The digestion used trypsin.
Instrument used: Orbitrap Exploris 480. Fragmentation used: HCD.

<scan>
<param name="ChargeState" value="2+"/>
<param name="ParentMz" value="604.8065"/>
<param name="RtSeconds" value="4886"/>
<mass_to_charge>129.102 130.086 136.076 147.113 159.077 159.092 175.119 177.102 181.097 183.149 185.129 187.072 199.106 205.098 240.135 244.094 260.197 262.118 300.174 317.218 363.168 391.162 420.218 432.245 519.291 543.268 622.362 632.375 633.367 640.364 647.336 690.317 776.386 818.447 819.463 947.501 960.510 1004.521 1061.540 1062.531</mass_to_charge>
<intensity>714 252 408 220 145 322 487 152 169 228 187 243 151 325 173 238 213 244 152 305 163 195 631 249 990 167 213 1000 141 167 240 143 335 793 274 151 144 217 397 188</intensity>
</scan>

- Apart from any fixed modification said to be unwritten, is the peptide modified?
  Nope.

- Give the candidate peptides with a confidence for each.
  FGGEWLVSSAR 99%

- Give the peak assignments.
  159.08 (int SA); 159.09 (imm. W); 175.12 (y1); 177.10 (a2); 187.07 (int GE); 205.10 (b2); 244.09 (int GGE); 262.12 (b3); 363.17 (a4); 391.16 (b4); 420.22 (y4); 519.29 (y5); 632.38 (y6); 690.32 (b6); 818.45 (y7); 947.50 (y8); 1004.52 (y9); 1061.54 (y10)

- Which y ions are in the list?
  y1, y4, y5, y6, y7, y8, y9 and y10.

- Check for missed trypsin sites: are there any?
  No.